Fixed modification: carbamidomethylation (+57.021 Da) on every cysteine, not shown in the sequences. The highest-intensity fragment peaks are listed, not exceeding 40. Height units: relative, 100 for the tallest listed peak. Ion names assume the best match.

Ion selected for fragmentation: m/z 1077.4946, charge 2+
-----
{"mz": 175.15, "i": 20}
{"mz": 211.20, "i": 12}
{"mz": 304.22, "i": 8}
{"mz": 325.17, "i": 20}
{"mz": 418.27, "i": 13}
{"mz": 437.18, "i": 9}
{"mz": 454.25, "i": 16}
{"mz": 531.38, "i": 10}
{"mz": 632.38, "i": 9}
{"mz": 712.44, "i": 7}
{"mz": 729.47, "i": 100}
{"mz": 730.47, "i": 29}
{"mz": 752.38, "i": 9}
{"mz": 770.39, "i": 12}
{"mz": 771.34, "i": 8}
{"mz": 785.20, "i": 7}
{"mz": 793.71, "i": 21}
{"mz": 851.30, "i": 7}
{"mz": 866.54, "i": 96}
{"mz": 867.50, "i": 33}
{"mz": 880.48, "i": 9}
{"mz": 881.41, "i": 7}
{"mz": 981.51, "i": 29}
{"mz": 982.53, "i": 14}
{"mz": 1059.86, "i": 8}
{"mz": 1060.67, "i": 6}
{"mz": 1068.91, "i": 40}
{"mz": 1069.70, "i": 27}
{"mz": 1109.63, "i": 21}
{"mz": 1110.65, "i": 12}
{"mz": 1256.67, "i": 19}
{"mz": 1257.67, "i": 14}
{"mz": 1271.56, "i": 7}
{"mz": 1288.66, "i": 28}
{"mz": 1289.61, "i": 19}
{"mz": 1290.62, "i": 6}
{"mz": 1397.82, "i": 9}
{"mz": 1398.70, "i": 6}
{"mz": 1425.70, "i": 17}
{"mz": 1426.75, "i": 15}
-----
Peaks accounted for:
175.15  y1 +R
304.22  y2 +E
418.27  y3 +N
531.38  y4 +L
632.38  y5 +T
729.47  y6 +P
866.54  y7 +H
981.51  y8 +D
1109.63  y9 +K
1256.67  y10 +F
793.71  y13(2+) +NSQ
851.30  y14(2+) +D
211.20  b2 +IN[-17.0265]
325.17  b3 +N
454.25  b4 +E
770.39  b7 +DNS
1288.66  b11
1425.70  b12 +H
712.44  y6-17
437.18  b4-17
752.38  b7-18
880.48  b8-18
1271.56  b11-17
1068.91  parent-18(2+)
730.47  y6 isotope
771.34  b7 isotope
867.50  y7 isotope
982.53  y8 isotope
1110.65  y9 isotope
1257.67  y10 isotope
1289.61  b11 isotope
1426.75  b12 isotope
First choice: IN[-17.0265]NEDNSQFKDHPTLNER (55%) / INN[-17.0265]EDNSQFKDHPTLNER (15%)
Precursor neutral mass: 2152.975 Da

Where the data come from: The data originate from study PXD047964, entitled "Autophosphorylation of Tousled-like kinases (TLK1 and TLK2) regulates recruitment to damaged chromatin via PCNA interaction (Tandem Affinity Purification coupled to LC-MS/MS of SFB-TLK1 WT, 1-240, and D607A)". The sample analysed here came from Homo sapiens. The sample: strain: HEK293T; material: cells; treatment: tandem affinity purification with SFB-TLK1 bait; extract: streptavidin and S-protein affinity purified complexes. The sample was digested using trypsin. Acquisition instrument: Orbitrap Fusion Lumos. Fragment tolerance: 0.5 m/z.